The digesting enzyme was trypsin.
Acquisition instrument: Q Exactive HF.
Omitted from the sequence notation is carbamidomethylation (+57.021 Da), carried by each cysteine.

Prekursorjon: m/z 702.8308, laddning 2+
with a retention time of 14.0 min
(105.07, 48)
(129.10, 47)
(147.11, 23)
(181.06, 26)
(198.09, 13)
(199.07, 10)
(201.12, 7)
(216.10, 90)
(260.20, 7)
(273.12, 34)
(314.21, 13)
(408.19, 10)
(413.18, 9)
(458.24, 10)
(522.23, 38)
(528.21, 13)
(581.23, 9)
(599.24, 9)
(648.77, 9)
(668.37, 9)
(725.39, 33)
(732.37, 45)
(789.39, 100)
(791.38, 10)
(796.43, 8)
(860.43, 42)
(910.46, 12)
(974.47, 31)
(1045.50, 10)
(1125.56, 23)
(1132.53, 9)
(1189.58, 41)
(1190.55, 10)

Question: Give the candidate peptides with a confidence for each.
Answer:
1. SQGSANAGPINNM(ox)K, 99%

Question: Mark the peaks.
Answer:
  147.11 y1+ +K
  408.19 y3+ +NM(ox)
  522.23 y4+ +N
  732.37 y6+ +PI
  789.39 y7+ +G
  860.43 y8+ +A
  974.47 y9+ +N
  1045.50 y10+ +A
  1132.53 y11+ +S
  1189.58 y12+ +G
  216.10 b2+ +SQ
  273.12 b3+ +G
  129.10 y1-H2O+
  458.24 y4-CH4SO+
  668.37 y6-CH4SO+
  725.39 y7-CH4SO+
  796.43 y8-CH4SO+
  1125.56 y12-CH4SO+
  198.09 b2-H2O+
  199.07 b2-NH3+
  413.18 b5-H2O+
  528.21 b6-NH3+
  599.24 b7-NH3+